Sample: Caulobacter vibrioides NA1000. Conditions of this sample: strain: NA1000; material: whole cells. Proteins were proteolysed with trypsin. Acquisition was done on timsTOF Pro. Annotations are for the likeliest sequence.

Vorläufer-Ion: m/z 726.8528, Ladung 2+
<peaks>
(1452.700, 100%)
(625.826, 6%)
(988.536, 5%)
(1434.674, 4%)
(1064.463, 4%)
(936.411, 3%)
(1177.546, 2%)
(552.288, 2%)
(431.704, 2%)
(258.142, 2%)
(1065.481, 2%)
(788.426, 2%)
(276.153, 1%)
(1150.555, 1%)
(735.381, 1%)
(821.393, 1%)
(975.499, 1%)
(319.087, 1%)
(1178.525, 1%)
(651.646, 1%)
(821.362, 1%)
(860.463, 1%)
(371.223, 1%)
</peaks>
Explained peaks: 276.153 -> y(2) | 788.426 -> y(6) | 988.536 -> y(8) | 552.288 -> y(9)++ | 625.826 -> y(10)++ | 821.393 -> b(7) | 936.411 -> b(8) | 1064.463 -> b(9) | 1177.546 -> b(10) | 258.142 -> y(2)-H2O | 371.223 -> y(3)-H2O | 1452.700 -> precursor
First choice: SDFDSLRDQIEK
Confidence in the match: confident
Mods: none; Formula: C61H97N17O24; Error: +1.2 ppm; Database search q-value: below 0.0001; From protein: Flagellin FljK (fljK, P18913); Location: 115-126; Taxon: Caulobacter vibrioides; Measured neutral mass: 1451.691 Da; Order taken from the database: S1-D2, S5-L6, E11-K12